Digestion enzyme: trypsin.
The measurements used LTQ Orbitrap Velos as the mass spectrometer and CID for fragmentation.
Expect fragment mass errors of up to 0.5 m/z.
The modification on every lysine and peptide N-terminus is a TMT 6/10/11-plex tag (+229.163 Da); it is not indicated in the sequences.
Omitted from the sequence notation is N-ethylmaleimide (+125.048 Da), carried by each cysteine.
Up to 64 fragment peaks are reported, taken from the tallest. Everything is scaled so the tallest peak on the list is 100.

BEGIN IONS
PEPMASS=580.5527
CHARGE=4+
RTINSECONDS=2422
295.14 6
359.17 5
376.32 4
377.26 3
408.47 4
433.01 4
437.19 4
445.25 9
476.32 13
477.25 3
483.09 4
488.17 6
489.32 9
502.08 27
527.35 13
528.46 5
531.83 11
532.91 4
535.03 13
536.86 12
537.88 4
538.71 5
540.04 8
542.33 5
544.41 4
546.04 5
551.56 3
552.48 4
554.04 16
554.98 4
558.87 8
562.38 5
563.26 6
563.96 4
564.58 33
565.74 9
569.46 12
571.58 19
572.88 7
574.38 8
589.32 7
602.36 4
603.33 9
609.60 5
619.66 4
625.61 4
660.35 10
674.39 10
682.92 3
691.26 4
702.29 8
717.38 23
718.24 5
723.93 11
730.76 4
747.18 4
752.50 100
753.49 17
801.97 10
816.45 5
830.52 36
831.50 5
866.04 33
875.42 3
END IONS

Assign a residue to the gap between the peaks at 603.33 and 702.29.
For a gap of 98.96, the match is valine (V), with residue mass 99.07.

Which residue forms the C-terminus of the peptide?
Arginine, R.

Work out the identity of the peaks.
| m/z | ion |
|---|---|
| 603.33 | y4 |
| 702.29 | y5 |
| 674.39 | y10^2+ |
| 723.93 | y11^2+ |
| 752.50 | y12^2+ |
| 801.97 | y13^2+ |
| 535.03 | y13^3+ |
| 830.52 | y14^2+ |
| 554.04 | y14^3+ |
| 866.04 | y15^2+ |
| 476.32 | b2 |
| 589.32 | b3 |
| 660.35 | b4 |
| 717.38 | b5 |
| 816.45 | b6 |
| 477.25 | b2 iso1 |
| 718.24 | b5 iso1 |

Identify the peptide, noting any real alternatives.
M[Oxidation]VLAGVGVEHEHLVECAR
P(correct): 99%